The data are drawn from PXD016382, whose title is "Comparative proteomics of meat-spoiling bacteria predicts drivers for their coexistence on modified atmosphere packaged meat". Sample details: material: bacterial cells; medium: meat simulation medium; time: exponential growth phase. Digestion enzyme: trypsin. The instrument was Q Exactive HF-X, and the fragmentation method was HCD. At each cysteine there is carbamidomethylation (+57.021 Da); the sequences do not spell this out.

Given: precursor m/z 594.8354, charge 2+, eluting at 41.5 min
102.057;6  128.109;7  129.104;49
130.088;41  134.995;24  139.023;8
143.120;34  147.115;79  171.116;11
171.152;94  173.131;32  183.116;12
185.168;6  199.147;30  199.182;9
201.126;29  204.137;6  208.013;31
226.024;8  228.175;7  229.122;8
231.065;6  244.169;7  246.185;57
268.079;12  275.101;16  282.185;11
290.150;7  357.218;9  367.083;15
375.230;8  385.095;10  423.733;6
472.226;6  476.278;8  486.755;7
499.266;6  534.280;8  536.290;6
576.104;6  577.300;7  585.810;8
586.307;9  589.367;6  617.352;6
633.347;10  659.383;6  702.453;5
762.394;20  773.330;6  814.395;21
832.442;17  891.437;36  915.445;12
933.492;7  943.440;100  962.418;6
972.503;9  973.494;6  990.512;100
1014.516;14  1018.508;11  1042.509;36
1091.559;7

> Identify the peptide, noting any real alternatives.
VVGTSQNGWLK
Posterior probability: 90%

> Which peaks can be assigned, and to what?
- y1-H2O, 129.10
- y1-NH3, 130.09
- y1, 147.12
- a2, 171.15
- b2, 199.15
- a3, 228.18
- b4, 357.22
- y9-H2O++, 486.76
- y10-H2O++, 536.29
- y5, 617.35
- y7, 832.44
- y8, 933.49
- y9-H2O, 972.50
- y9-NH3, 973.49
- y9, 990.51
Likely co-fragmented peptide: VTVEEVNAAMK, charge 2, m/z 595.82; its peaks: b2 201.13, y5 534.28, y6 633.35, y7 762.39, y8 891.44, y10 1091.56